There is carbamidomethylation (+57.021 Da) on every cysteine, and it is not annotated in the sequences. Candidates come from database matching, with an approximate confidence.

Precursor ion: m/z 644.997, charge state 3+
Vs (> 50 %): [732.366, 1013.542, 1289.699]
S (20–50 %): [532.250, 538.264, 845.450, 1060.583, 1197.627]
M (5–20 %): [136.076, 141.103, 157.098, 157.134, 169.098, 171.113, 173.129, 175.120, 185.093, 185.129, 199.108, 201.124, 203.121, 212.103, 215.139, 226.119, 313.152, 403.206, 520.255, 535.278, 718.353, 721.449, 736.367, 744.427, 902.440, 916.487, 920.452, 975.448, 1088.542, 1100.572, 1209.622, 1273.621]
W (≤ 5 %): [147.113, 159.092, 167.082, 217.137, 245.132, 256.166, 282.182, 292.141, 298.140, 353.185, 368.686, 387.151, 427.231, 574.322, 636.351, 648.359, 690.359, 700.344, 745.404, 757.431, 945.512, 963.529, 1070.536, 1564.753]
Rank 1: PNTPQPTPSPALSLENNR (90%)
PTMs: none | Theoretical neutral mass: 1931.9701 Da | Intensity explained: 66% | Backbone bonds with an ion: 12 of 17 | Measured neutral mass: 1931.969 Da | Residues whose order the peaks leave open: P1-N2, P4-Q5, P6-T7, S13-L14
Matched peaks: 732.37 (y6), 1013.54 (y9), 845.45 (y7), 1197.63 (y11), 538.26 (b5), 532.25 (y4), 313.15 (b3), 169.10 (internal PA), 916.49 (y8), 175.12 (y1), 902.44 (b9-H2O), 173.13 (internal LS-CO), 1088.54 (b11), 718.35 (b7-H2O), 226.12 (internal PQ), 212.10 (b2), 185.13 (internal AL), 201.12 (internal LS), 403.21 (y3), 141.10 (internal PA-CO), 1100.57 (y10), 171.11 (internal TP-CO), 736.37 (b7), 157.10 (internal PS-CO), 157.13 (internal AL-CO), 185.09 (internal PS), 920.45 (b9), 199.11 (internal TP), 520.26 (b5-H2O), 1070.54 (b11-H2O), 353.19 (internal PSPA), 167.08 (internal PS-H2O), 282.18 (internal PAL)

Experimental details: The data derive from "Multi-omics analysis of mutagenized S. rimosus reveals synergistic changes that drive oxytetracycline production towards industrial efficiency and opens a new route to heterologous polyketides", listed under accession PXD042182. Source species: Streptomyces rimosus subsp. rimosus. The sample: material: cells. The sample was digested using trypsin. Acquisition instrument: Q Exactive HF. Fragments with a clear isotope pattern were recalculated as singly charged ions.